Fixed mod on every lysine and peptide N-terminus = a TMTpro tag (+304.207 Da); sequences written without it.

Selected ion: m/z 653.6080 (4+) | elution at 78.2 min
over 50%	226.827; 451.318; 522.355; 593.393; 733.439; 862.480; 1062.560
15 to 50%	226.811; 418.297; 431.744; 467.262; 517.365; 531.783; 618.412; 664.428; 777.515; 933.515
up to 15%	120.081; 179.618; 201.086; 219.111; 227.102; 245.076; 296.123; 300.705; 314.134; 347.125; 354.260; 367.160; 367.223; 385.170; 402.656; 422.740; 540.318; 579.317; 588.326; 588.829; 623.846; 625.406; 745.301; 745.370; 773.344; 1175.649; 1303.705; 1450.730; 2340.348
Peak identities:
201.086 → internal EA
227.102 → internal PE
245.076 → internal DE
296.123 → internal PES-18
314.134 → internal PES
385.170 → internal PESA
418.297 → b1
451.318 → y1
517.365 → b2
522.355 → y2
593.393 → y3
618.412 → b3
664.428 → y4
733.439 → b4
777.515 → y5
862.480 → b5
933.515 → b6
1062.560 → b7
1175.649 → b8
1303.705 → b10
1450.730 → b11
Candidate sequences:
* LVTDEAELAGM[+15.9949]PESALAAAK [99%]
Modifications: oxidation on M11
Monoisotopic mass: 2610.4072 Da
Error: -1.6 ppm
Backbone bonds with an ion: 15 of 19

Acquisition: Peptides were generated by digestion with trypsin. The experiment used Orbitrap Fusion Lumos as its mass spectrometer.